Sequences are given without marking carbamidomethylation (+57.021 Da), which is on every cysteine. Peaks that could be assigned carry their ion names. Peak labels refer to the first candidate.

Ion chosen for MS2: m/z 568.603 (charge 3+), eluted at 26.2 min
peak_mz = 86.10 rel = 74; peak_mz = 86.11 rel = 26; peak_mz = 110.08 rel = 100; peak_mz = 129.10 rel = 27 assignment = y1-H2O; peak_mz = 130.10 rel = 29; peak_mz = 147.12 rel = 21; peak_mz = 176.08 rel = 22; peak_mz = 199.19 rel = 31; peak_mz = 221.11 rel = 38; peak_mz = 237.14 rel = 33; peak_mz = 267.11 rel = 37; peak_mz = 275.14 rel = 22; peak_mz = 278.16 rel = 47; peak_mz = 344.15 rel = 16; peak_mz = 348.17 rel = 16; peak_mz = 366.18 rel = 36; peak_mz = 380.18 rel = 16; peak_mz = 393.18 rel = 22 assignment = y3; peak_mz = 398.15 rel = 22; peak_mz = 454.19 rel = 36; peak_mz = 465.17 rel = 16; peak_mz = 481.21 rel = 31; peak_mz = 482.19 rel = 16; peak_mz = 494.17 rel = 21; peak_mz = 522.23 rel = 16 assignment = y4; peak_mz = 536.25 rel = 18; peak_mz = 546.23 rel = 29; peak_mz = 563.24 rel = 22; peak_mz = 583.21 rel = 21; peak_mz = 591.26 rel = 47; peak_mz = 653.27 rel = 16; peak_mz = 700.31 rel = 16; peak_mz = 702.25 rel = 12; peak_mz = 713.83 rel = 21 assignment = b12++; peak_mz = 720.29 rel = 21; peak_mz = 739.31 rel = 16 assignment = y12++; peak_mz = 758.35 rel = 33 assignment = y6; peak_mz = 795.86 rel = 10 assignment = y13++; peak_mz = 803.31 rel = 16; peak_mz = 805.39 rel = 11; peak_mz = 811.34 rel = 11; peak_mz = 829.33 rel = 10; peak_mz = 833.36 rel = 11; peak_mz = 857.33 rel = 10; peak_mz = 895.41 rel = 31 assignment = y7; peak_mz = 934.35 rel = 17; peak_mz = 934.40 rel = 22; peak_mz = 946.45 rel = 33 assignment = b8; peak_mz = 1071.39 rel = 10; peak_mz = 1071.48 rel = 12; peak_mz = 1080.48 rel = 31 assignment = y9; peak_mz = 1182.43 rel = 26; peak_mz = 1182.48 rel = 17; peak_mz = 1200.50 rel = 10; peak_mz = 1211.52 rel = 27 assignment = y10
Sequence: IIEHMNAHHVEDMK, 99%
Elemental formula: C72H114N22O22S2 | Explained intensity: 20% | Bonds covered: 9 of 13 | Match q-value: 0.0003 | Protein: Heme oxygenase HugZ (hugZ, O25087) | Protein positions: 5-18 | Organism: Helicobacter pylori | Precursor neutral mass: 1702.787 Da

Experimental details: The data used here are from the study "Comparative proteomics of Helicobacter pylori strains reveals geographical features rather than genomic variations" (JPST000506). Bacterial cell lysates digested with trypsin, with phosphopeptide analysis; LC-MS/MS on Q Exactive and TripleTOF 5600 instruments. Sample conditions: organism: Helicobacter pylori. Peptides were produced with trypsin as the protease.